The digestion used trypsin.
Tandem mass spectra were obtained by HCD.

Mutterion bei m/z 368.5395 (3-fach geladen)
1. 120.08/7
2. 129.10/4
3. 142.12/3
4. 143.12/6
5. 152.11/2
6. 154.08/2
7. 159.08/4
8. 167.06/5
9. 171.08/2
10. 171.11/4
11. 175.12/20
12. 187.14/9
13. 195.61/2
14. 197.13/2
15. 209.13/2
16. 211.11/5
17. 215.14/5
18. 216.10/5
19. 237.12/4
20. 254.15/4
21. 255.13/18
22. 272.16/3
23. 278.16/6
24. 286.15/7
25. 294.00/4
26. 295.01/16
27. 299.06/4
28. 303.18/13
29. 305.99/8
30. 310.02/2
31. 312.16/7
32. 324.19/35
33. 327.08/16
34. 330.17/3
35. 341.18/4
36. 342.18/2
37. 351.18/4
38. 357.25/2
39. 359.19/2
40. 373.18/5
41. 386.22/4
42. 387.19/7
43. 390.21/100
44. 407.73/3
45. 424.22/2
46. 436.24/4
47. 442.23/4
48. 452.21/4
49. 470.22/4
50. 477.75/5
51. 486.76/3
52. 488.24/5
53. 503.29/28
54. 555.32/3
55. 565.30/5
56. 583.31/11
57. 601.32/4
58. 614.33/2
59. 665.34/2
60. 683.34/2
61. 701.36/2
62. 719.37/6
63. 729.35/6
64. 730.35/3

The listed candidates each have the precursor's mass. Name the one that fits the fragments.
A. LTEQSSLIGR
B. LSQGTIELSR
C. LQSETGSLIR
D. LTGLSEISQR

Option D.

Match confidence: 0.99
Interpreted peaks: y1 (175.12) | y2 (303.18) | y3 (390.21) | y3^2 (195.61) | y4 (503.29) | y6 (719.37) | b2 (215.14) | b3 (272.16) | b6 (601.32) | y2-17 (286.15) | y3-17 (373.18) | y5-18 (614.33) | y6-18 (701.36) | y6-18^2 (351.18) | y7-18^2 (407.73) | y8-18^2 (436.24) | y9-18^2 (486.76) | b2-18 (197.13) | b3-18 (254.15) | b6-18 (583.31) | a2 (187.14) | int(GL-28) (143.12) | int(TG) (159.08) | int(GL) (171.11) | int(SQ) (216.10) | int(LSE-18) (312.16) | int(LSE) (330.17) | int(TGLS) (359.19) | int(GLSE) (387.19)